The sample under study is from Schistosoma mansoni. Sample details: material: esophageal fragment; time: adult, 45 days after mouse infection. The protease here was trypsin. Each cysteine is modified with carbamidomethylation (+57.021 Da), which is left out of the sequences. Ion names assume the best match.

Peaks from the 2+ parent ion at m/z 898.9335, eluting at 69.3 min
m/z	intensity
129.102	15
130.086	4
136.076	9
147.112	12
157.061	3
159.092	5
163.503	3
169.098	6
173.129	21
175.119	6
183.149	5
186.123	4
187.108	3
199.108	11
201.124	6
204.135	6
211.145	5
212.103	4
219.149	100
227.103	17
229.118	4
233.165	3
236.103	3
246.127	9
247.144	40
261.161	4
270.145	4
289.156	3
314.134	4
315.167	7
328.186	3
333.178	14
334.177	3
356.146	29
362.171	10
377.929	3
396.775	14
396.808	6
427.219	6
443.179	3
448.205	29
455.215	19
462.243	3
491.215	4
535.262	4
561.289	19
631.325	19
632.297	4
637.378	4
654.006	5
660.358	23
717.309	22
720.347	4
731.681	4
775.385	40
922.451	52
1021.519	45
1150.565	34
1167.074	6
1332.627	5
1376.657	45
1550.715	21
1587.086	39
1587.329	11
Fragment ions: 147.11 y1 +K, 204.14 y2 +G, 333.18 y3 +E, 448.21 y4 +D, 561.29 y5 +I, 660.36 y6 +V, 775.39 y7 +D, 922.45 y8 +F, 1021.52 y9 +V, 1150.57 y10 +E, 1376.66 y12 +PE, 1550.72 y14 +SS, 247.14 b2 +FV, 334.18 b3 +S, 129.10 y1-H2O, 130.09 y1-NH3, 186.12 y2-H2O, 187.11 y2-NH3, 315.17 y3-H2O, 219.15 a2, 199.11 int(PE-CO), 201.12 int(EV-CO), 227.10 int(PE), 229.12 int(EV), 314.13 int(SPE), 328.19 int(DVI), 356.15 int(PEE), 362.17 int(VFD), 443.18 int(SPEE), 455.22 int(PEEV), 491.22 int(EVFD), 717.31 int(PEEVFD)
Top candidate: FVSSPEEVFDVIDEGK
Confidence: confident, 99%
Elemental formula: C81H121N17O29
Error: +0.5 ppm
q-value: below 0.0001
Protein match: Kinesin heavy chain (A0A3Q0KBF8)
Protein's organism: Schistosoma mansoni
Precursor neutral mass: 1795.852 Da